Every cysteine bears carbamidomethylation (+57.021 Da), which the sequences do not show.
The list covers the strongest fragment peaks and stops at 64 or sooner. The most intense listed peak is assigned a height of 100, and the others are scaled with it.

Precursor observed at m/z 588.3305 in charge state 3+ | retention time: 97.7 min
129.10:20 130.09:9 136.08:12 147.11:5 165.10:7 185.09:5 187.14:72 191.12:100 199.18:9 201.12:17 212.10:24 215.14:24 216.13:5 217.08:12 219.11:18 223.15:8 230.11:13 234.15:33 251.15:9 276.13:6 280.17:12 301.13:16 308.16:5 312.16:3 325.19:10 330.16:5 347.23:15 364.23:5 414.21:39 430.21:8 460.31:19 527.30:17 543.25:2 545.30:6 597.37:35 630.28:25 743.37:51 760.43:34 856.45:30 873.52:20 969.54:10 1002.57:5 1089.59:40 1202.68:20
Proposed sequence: AFQTILSEIYHIISK
Confidence: secure
Modified residues: none
Formula: C83H131N19O23
Calculated monoisotopic mass: 1761.9665 Da
Precursor mass error: +1.8 ppm
Backbone bonds with an ion: 11 of 14
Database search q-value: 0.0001
Peak annotations:
  129.10 y1-H2O
  130.09 y1-NH3
  136.08 imm(Y)
  147.11 y1
  187.14 int. TI-CO
  191.12 a2
  201.12 int. LS
  212.10 int. QT-H2O
  215.14 int. TI
  216.13 y2-H2O
  217.08 int. SE
  219.11 b2
  223.15 int. HI-CO
  230.11 int. QT
  234.15 y2
  251.15 int. HI
  276.13 int. FQ
  301.13 int. YH
  312.16 int. LSE-H2O
  330.16 int. LSE
  347.23 y3
  364.23 int. HII
  414.21 int. IYH
  430.21 b4-H2O
  460.31 y4
  527.30 int. IYHI
  545.30 y9 2+
  597.37 y5
  760.43 y6
  873.52 y7
  1002.57 y8
  1089.59 y9
  1202.68 y10

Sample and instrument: Organism of origin: Arabidopsis thaliana. Conditions of this sample: strain: Col-0; material: roots; treatment: naphthyl acetic acid; dose: 5 µM; time: 3 days after treatment (17 days growth); medium: 0.3x Murashige and Skoog, 1% sucrose, liquid; extract: anti-GFP co-immunoprecipitation of crosslinked microsomes. Digestion enzyme: trypsin. Analysis was carried out on Q Exactive.